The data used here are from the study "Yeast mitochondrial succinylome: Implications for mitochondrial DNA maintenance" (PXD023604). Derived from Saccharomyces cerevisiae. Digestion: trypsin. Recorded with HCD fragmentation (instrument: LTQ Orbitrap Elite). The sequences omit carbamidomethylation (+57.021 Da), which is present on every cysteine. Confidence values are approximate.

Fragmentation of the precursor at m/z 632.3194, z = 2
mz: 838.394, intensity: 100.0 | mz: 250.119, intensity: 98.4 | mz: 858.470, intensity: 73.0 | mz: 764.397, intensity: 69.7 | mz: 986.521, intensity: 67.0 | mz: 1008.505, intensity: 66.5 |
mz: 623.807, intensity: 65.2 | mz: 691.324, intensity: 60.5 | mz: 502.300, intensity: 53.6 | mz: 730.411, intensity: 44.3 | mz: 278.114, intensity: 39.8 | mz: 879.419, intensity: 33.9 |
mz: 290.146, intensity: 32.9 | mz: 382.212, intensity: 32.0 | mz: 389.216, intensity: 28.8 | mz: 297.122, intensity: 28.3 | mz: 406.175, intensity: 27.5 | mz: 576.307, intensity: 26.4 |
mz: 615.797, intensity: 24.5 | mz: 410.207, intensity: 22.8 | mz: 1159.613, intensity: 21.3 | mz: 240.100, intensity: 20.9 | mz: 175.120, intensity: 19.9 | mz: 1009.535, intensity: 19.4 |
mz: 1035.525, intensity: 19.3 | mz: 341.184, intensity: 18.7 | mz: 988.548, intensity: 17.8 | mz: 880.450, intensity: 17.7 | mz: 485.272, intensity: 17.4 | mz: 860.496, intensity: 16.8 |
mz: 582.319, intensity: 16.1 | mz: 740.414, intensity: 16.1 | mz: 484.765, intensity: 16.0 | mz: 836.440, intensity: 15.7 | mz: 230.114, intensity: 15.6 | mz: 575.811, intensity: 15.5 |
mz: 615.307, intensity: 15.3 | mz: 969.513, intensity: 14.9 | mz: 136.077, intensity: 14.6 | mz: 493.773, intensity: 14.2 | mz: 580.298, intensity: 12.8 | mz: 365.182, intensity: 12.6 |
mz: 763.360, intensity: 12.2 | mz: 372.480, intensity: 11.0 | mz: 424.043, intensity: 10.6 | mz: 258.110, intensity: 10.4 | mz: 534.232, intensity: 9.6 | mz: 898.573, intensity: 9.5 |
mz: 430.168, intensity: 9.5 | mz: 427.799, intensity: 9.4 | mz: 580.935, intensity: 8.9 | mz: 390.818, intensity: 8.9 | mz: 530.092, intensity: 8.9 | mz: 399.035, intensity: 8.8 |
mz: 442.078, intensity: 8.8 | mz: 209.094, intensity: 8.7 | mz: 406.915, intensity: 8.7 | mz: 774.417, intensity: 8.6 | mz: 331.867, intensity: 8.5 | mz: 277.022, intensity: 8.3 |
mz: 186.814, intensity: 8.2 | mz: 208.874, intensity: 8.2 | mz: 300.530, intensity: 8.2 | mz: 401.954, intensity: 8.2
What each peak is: 175.120 (y1 +R) | 290.146 (y2 +D) | 389.216 (y3 +V) | 502.300 (y4 +L) | 730.411 (y5 +K(succ)) | 858.470 (y6 +Q) | 986.521 (y7 +Q) | 493.773 (y7 2+) | 278.114 (b2 +NY) | 406.175 (b3 +Q) | 534.232 (b4 +Q) | 485.272 (y4-NH3) | 484.765 (y7-H2O 2+) | 250.119 (a2) | 623.807 (p-NH3 2+) | 136.077 (immonium Y)
Peptide call: NYQQK(succ)LVDR 0.99
Formula: C54H86N16O19
Calculated monoisotopic mass: 1262.6255 Da
Precursor mass error: -1.0 ppm
Explained intensity: 40%
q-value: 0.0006
Protein: Protein CBP3, mitochondrial (CBP3, P21560)
Measured neutral mass: 1262.624 Da